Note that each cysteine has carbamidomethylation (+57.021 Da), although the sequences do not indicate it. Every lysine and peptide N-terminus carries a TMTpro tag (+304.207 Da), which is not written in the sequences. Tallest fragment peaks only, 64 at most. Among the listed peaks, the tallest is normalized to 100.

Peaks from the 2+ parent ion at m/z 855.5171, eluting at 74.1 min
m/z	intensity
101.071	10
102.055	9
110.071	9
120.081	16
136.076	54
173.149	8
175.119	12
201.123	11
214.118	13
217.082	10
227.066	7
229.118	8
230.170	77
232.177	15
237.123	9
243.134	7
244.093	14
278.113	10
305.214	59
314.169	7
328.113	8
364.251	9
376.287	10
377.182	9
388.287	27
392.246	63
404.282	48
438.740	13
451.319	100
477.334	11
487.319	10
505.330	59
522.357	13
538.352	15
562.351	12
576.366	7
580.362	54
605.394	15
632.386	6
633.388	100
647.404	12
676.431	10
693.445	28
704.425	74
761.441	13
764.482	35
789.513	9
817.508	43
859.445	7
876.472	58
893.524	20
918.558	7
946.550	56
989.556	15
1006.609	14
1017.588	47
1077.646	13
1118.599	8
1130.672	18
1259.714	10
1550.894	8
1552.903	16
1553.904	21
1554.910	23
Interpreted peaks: 101.071 = imm Q | 102.055 = imm E | 243.134 = internal-LE | 305.214 = tag ion | 314.169 = internal-ALE | 364.251 = a1 | 392.246 = b1 | 451.319 = y1 | 477.334 = a2 | 487.319 = b2-H2O | 505.330 = b2 | 562.351 = y2-H2O | 580.362 = y2 | 605.394 = a3 | 633.388 = b3 | 676.431 = a4 | 693.445 = y3 | 704.425 = b4 | 764.482 = y4 | 789.513 = a5 | 817.508 = b5 | 893.524 = y5 | 918.558 = a6 | 946.550 = b6 | 1006.609 = y6 | 1017.588 = b7 | 1077.646 = y7 | 1130.672 = b8 | 1259.714 = b9
Best candidate: SLQALEAIEK [0.99]
Modifications: only the fixed ones | Formula: C64[13C]14H134N14[15N]4O23 | Precursor mass error: -1.4 ppm | Bonds covered: 9 of 9 | Protein match: Cell division protein FtsZ homolog 1, chloroplastic (FTSZ1, Q42545) | Residues: 206-215 | Neutral mass: 1709.020 Da

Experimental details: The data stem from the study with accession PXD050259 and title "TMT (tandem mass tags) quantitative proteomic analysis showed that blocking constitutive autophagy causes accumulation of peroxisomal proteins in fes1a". organism=Arabidopsis thaliana. Sample conditions: material: seedlings; medium: MS solid medium. Digestion: trypsin. Instrument and fragmentation method: Q Exactive HF, HCD.